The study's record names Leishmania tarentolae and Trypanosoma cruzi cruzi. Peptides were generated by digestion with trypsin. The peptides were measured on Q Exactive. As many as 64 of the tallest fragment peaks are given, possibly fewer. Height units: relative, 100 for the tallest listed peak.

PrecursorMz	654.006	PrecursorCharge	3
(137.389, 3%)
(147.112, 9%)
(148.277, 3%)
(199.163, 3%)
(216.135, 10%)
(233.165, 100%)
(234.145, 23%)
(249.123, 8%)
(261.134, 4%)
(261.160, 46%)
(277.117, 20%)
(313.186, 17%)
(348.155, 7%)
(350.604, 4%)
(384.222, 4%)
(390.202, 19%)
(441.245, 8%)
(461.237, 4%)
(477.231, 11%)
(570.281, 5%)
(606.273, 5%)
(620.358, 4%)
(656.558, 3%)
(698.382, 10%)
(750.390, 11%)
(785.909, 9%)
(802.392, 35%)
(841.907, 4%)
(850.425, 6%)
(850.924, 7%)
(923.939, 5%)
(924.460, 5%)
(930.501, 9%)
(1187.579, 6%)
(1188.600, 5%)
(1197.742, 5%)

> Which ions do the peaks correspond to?
y(1) +K (147.112), y(2) +S (234.145), y(4) +NE (477.231), y(5) +E (606.273), y(7) +PV (802.392), y(8) +K (930.501), y(10) +QE (1187.579), y(13)++ +PSK (750.390), y(14)++ +A (785.909), y(15)++ +E (850.425), b(2) +IF (261.160), b(3) +E (390.202), b(4) +A (461.237), y(2)-H2O (216.135), y(15)-NH3++ (841.907), a(2) (233.165), int. FE-CO (249.123), int. FE (277.117), int. PSK (313.186), int. FEA (348.155), int. APSK (384.222), int. PSKQ (441.245), int. PSKQEK (698.382), y(15)++ iso1 (850.924)

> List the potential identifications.
1. IFEAPSKQEKPVENESK (99%)

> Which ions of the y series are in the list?
y1, y2, y4, y5, y7, y8, y10, y13, y14 and y15.

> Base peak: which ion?
The ion at m/z 233.165 is a(2), corresponding to the first 2 residues (IF), charge 1+, minus CO.